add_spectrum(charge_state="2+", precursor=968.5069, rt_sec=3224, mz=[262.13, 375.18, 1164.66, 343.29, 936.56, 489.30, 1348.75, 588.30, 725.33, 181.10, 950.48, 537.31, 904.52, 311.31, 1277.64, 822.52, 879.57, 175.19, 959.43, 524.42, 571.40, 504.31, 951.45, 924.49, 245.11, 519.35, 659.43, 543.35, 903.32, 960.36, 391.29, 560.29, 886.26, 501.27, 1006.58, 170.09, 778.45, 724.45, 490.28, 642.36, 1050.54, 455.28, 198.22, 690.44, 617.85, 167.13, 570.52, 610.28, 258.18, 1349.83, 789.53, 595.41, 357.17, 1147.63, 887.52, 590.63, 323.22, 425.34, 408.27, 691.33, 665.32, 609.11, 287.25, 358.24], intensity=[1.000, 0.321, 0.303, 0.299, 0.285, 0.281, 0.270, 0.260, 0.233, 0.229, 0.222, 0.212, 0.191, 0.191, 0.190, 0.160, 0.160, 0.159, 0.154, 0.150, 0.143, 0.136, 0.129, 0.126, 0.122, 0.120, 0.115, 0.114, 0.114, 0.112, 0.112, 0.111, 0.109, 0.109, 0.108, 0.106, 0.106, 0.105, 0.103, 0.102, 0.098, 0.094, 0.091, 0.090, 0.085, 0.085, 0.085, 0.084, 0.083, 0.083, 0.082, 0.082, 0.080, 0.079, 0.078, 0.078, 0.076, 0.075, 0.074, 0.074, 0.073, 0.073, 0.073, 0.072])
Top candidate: NM[Oxidation]INVALNNGTLQH[Carbamidomethyl]PVK, 0.90
Elemental formula: C82H138N26O26S | Calculated monoisotopic mass: 1934.9996 Da | Mass error: -0.2 ppm | Cleavages seen: 13 of 16 | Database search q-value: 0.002
Fragment matches: b2-NH3 (245.11) | b2 (262.13) | y3 (343.29) | b3-H2O (357.17) | b3 (375.18) | b4 (489.30) | b4 13C (490.28) | y4-H2O (519.35) | y4 (537.31) | a5 (560.29) | b5 (588.30) | b6-NH3 (642.36) | b6 (659.43) | y5 (665.32) | y13(2+) (724.45) | y6 (778.45) | y7 (879.57) | y8 (936.56) | p-H2O(2+) (959.43) | y9 (1050.54) | y10-NH3 (1147.63) | y10 (1164.66) | y11 (1277.64) | y12 (1348.75) | y12 13C (1349.83)

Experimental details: The sample material stems from Salmonella phage SPN3US. Recorded for this sample: material: cells; medium: M9CA medium with glucose. The peptides come from proteins digested with trypsin. The mass spectrometer was Orbitrap Fusion Lumos. Low-resolution MS/MS; allow 0.5 m/z on fragment masses.